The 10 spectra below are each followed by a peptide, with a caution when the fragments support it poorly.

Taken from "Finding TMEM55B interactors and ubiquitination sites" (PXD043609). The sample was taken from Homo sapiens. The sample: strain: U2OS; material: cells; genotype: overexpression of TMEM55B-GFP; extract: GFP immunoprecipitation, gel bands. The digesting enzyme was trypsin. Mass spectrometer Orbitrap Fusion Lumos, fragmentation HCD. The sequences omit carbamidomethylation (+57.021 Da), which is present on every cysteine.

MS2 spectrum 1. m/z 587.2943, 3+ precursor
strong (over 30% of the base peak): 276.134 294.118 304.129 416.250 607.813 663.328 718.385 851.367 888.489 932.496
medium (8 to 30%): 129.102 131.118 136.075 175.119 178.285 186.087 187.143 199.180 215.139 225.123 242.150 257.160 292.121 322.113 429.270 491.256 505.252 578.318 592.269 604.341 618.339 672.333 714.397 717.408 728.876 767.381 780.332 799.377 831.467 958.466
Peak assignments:
416.25  y4
607.81  y11^2
672.33  y12^2 +E
728.88  y13^2 +L
304.13  b2 +(+26)-NY
129.10  y1-H2O
663.33  y12-H2O^2
276.13  a2
136.08  imm Y
Match: (+26)-NYLEPGKECVQPATK (confidence 30%)
Observed mass: 1758.861 Da

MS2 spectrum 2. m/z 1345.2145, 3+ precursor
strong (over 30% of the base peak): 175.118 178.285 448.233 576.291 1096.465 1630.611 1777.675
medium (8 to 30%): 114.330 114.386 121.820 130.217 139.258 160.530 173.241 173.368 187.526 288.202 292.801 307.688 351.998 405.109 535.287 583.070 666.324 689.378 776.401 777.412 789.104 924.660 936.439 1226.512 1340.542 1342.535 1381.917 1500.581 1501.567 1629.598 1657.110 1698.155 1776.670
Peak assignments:
175.12  y1 +R
288.20  y2 +L
448.23  y3 +C
576.29  y4 +Q
689.38  y5 +L
776.40  y6 +S
936.44  y7 +C
1096.47  y8 +C
1340.54  y10 +DE
1500.58  y11 +C
1629.60  y12 +E
1776.67  y13 +F
535.29  b6-NH3
666.32  b7-NH3
405.11  internal-ECD
1630.61  y12 13C
1777.68  y13 13C
Match: GLNPGLMCQESYACSGTDEAIFECDECCSLQCLR at M+3 (confidence 80%); GLN(deam)PGLMCQESYACSGTDEAIFECDECCSLQCLR at M+2 (confidence 5%)
Observed mass: 4032.622 Da (M+3 peak)

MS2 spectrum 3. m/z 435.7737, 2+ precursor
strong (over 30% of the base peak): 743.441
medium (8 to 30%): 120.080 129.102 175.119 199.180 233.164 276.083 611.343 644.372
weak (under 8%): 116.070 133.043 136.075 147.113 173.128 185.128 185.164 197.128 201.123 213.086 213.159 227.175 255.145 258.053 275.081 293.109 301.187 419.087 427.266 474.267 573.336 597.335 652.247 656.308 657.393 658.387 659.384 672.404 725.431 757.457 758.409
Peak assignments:
175.12  y1 +R
474.27  y4 +EAV
573.34  y5 +V
644.37  y6 +A
757.46  y7 +L
227.18  b2 +LL
199.18  a2
Match: LLAVEAVR (confidence 99%)
Share of listed intensity explained: 21%
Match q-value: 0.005
Observed mass: 869.533 Da
Order not fixed by the main ion series: E5-V7

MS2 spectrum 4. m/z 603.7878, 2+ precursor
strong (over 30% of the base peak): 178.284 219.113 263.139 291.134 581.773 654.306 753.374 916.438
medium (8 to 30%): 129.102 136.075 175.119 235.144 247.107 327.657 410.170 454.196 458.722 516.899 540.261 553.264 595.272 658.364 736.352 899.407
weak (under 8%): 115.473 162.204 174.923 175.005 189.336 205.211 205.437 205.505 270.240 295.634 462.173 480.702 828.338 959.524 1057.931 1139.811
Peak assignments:
175.12  y1 +R
540.26  y4 +HNN
654.31  y5 +N
327.66  y5^2
753.37  y6 +V
916.44  y7 +Y
458.72  y7^2
291.13  b2 +(+26)-TY
454.20  b3 +Y
553.26  b4 +V
736.35  y6-NH3
899.41  y7-NH3
263.14  a2
595.27  p-NH3^2
136.08  imm Y
Match: (+26)-TYYVNHNNR (confidence 70%)
Observed mass: 1205.561 Da

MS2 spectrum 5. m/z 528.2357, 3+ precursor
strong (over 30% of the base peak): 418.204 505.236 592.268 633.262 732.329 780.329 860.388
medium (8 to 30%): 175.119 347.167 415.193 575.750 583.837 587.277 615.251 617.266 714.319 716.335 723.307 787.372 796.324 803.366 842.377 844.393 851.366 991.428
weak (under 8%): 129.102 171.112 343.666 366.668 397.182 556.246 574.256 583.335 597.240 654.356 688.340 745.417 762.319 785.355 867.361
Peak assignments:
633.26  y4
732.33  y5 +V
366.67  y5^2
803.37  y6 +A
129.10  y1-H2O
615.25  y4-H2O
Match: QADSVEQAVYYCK with a sodium ion in place of a proton (+21.982 Da) (unlocalised) (confidence 40%)
Observed mass: 1581.685 Da

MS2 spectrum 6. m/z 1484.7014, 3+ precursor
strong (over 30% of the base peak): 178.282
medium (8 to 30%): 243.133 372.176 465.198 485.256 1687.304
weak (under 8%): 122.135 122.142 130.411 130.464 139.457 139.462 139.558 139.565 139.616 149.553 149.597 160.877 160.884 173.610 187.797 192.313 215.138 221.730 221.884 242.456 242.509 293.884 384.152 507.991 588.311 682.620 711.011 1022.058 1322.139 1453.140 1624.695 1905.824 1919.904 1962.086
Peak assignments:
465.20  y4
243.13  b2 +IE
372.18  b3 +E
485.26  b4 +I
1919.90  b35-NH3^2
215.14  a2
Match: IEEIMPNGDPLLAGQNTVDEVYVSRPSHFYTDGPLMPSDF at M+1 (confidence 30%); IEEIMPN(deam)GDPLLAGQNTVDEVYVSRPSHFYTDGPLMPSDF (confidence 25%); IEEIMPNGDPLLAGQN(deam)TVDEVYVSRPSHFYTDGPLMPSDF (confidence 5%)
Observed mass: 4451.082 Da (M+1 peak)

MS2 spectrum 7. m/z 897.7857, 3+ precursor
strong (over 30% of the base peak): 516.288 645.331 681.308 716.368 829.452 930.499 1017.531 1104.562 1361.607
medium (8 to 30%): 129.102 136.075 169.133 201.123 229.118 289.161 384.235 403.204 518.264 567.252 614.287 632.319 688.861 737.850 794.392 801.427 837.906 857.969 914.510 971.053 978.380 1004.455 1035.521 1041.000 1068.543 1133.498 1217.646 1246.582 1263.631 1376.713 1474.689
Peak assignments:
289.16  y3 +GGR
403.20  y4 +N
516.29  y5 +L
645.33  y6 +E
716.37  y7 +A
829.45  y8 +L
930.50  y9 +T
1017.53  y10 +S
1104.56  y11 +S
1217.65  y12 +L
384.24  b4
1004.46  b10
1133.50  b11 +E
567.25  b11^2
1246.58  b12 +I
1361.61  b13 +D
681.31  b13^2
1474.69  b14 +L
737.85  b14^2
794.39  b15^2 +L
837.91  b16^2 +S
1035.52  b11-H3PO4
518.26  b11-H3PO4^2
1263.63  b13-H3PO4
632.32  b13-H3PO4^2
1376.71  b14-H3PO4
688.86  b14-H3PO4^2
201.12  internal-LS
229.12  internal-LD
Match: GGLRPGS(ph)LDAEIDLLSSTLAELNGGR (confidence 90%)
Share of listed intensity explained: 85%
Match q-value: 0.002
Observed mass: 2690.335 Da
Order not fixed by the main ion series: G1-R4, P5-A10, G24-R26

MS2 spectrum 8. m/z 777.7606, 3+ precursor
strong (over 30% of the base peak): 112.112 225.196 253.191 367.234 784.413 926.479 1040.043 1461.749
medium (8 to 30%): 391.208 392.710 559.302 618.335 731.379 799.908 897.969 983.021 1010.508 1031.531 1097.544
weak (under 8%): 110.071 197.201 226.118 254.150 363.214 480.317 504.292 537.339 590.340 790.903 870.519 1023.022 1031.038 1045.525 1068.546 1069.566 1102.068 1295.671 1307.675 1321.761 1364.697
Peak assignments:
559.30  y5
784.41  y7 +PQ
392.71  y7^2
1010.51  y9 +PE
1097.54  y10 +S
1307.68  y12 +PL
1364.70  y13 +G
1461.75  y14 +P
731.38  y14^2
799.91  y15^2 +H
897.97  y17^2 +PV
926.48  y18^2 +G
983.02  y19^2 +L
1040.04  y20^2 +N
253.19  b2 +(+26)-II
367.23  b3 +N
480.32  b4 +L
537.34  b5 +G
870.52  b8 +PVH
1321.76  b13
790.90  y15-H2O^2
1031.04  y20-H2O^2
1031.53  y20-NH3^2
504.29  b10-NH3^2
112.11  a1
225.20  a2
226.12  internal-PQ
254.15  internal-GPV
391.21  internal-GPVH
110.07  imm H
Match: (+26)-IINLGPVHPGPLSPEPQPMGVR (confidence 75%)
Observed mass: 2330.260 Da

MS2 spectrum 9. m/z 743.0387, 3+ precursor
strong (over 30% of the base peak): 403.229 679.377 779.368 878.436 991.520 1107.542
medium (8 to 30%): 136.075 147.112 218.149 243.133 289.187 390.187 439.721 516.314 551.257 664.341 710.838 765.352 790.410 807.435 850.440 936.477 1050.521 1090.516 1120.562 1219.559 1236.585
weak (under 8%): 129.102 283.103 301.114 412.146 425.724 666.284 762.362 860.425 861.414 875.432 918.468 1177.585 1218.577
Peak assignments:
147.11  y1 +K
779.37  y6
390.19  y6^2
878.44  y7 +V
439.72  y7^2
991.52  y8 +I
243.13  b2 +EL
129.10  y1-H2O
860.43  y7-H2O
861.41  y7-NH3
Match: ELLS(ph)TITDPSVIVM(ox)ADWLK (confidence 40%); ELLSTITDPS(ph)VIVM(ox)ADWLK (confidence 15%); ELLSTIT(ph)DPSVIVM(ox)ADWLK (confidence 15%); ELLST(ph)ITDPSVIVM(ox)ADWLK (confidence 15%)
Observed mass: 2226.094 Da

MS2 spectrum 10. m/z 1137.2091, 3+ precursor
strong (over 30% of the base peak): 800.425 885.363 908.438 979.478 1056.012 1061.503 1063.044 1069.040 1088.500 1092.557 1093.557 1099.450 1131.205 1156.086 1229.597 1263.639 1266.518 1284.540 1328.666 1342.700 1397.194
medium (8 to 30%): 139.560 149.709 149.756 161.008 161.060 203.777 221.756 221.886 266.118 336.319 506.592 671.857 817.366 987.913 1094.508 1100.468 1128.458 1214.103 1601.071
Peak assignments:
908.44  y7
979.48  y8 +A
1092.56  y9 +I
1342.70  y11 +HI
671.86  y11^2
800.43  y14^2 +SGL
1063.04  y19^2
885.36  b7
1099.45  b9 +VD
1284.54  b11 +GQ
1266.52  b11-H2O
1131.21  p-NH3^3
1093.56  y9 13C
Match: EVLCDHMVDGQPLAEDSGLHIIAACNPYRK at M+1 (confidence 85%)
Share of listed intensity explained: 44%
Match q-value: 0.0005
Observed mass: 3408.605 Da (M+1 peak)
Order not fixed by the main ion series: E1-M7, V8-D9, G10-Q11, P12-D16, S17-L19, H20-I21, A24-K30